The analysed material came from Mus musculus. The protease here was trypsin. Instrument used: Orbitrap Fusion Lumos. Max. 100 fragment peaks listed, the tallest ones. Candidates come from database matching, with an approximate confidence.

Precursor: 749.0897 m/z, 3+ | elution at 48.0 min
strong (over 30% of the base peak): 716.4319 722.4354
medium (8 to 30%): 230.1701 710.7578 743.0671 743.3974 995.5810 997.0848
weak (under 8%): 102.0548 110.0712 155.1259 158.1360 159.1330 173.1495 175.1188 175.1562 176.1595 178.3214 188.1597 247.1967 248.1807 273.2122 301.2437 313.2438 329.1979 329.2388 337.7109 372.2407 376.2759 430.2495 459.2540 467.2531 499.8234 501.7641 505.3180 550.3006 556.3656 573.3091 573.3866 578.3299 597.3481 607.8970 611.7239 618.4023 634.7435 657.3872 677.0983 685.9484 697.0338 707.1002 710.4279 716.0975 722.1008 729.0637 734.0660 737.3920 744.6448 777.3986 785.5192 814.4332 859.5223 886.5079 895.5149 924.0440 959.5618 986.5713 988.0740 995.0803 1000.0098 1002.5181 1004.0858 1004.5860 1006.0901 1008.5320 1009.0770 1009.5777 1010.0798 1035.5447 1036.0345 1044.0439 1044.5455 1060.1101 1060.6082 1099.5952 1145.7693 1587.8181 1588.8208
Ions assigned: y1 at 376.2759, y2 at 505.3180, y3 at 618.4023, y6 at 1145.7693, y6^2+ at 573.3866, b2 at 430.2495, b5 at 777.3986, b6^2+ at 467.2531, b10^2+ at 814.4332, y7-98^2+ at 607.8970, y8-98^2+ at 685.9484, y11-98^2+ at 859.5223, y12-98^2+ at 924.0440, b7-98 at 1002.5181, b7-98^2+ at 501.7641, b12-98^2+ at 886.5079, a1 at 273.2122, parent-98^3+ at 716.4319, Imm-E at 102.0548, tag ion at 230.1701
Peptide call: [TMT6plex]-AEFAERS[Phospho]VAK[TMT6plex]LEK[TMT6plex] [99%]
Chemical formula: C89[13C]12H169N21[15N]3O30P; Monoisotopic mass: 2244.2488 Da; Explained intensity: 37%; Bonds covered: 7 of 12; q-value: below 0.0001; Neutral mass: 2244.247 Da